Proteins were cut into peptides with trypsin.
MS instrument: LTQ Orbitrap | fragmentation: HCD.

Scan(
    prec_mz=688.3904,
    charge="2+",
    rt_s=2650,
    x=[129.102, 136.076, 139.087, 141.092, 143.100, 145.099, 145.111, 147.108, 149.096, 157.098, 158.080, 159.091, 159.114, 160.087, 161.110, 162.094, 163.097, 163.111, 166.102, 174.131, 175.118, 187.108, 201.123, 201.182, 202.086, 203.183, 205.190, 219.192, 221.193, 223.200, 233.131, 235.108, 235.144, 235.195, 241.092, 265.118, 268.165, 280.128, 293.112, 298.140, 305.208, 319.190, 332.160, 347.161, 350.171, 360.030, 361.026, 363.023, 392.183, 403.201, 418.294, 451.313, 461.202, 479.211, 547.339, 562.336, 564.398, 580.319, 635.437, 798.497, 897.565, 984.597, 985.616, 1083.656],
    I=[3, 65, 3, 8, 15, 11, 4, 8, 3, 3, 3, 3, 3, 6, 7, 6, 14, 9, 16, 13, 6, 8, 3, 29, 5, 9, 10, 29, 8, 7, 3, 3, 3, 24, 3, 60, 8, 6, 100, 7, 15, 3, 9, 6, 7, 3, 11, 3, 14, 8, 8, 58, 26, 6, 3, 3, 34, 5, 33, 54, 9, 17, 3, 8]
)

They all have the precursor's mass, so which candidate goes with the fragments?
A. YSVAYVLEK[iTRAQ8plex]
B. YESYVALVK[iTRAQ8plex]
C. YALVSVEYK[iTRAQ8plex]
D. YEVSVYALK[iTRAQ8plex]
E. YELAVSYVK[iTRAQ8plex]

D
The b and y ion matches total 2 for A, 3 for B, 2 for C, 10 for D and 3 for E.

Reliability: 99%
Assigned peaks: 136.076 is Y immonium, 187.108 is int VS, 235.108 is int YA, 265.118 is a(2), 293.112 is b(2), 305.208 is whole tag, 332.160 is int SVY-H2O, 350.171 is int SVY, 392.183 is b(3), 451.313 is y(1), 461.202 is b(4)-H2O, 479.211 is b(4), 564.398 is y(2), 635.437 is y(3), 798.497 is y(4), 897.565 is y(5), 984.597 is y(6), 1083.656 is y(7)